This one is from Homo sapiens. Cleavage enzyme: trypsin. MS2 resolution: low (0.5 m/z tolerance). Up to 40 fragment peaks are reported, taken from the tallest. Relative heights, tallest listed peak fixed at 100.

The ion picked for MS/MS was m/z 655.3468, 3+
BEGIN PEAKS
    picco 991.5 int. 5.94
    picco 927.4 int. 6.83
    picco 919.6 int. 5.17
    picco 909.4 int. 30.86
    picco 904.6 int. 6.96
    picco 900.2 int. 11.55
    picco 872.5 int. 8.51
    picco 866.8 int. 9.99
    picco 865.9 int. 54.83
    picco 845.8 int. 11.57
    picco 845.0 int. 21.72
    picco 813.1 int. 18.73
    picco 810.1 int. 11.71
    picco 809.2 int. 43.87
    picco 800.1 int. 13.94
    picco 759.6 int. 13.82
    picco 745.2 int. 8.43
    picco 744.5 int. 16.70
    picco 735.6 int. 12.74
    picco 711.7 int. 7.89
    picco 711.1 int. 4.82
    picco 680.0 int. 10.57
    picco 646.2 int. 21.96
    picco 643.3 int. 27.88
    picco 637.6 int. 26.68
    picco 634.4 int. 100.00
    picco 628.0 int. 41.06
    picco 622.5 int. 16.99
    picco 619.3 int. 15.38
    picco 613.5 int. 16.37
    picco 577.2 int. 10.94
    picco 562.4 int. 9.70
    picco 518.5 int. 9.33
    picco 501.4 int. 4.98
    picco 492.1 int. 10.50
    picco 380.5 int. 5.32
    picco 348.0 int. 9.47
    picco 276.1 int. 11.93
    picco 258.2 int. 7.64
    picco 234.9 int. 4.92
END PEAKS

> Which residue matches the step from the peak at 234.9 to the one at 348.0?
The match is leucine or isoleucine (L/I): gap 113.1, residue mass 113.1.

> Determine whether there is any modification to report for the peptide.
Yes, it has oxidation on M1.

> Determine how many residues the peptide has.
The peptide has 16 residues.

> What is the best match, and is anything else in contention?
M[Oxidation]SLEETKEQILKLEEK
Confidence: 99%

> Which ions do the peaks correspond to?
m/z 234.9: b2
m/z 258.2: y2-H2O
m/z 276.1: y2
m/z 348.0: b3
m/z 380.5: y6^2
m/z 518.5: y4
m/z 646.2: y5
m/z 680.0: y11^2
m/z 744.5: y12^2
m/z 759.6: y6
m/z 800.1: y13-H2O^2
m/z 809.2: y13^2
m/z 845.0: b14^2
m/z 865.9: y14^2
m/z 872.5: y7
m/z 909.4: b15^2 or y15^2

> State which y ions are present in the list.
y2, y4, y5, y6, y7, y11, y12, y13 and y14.

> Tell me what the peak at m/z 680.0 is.
The peak at m/z 680.0 is assigned to y11^2, which represents the last 11 residues (TKEQILKLEEK), charge 2+.

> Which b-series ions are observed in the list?
b2, b3 and b14.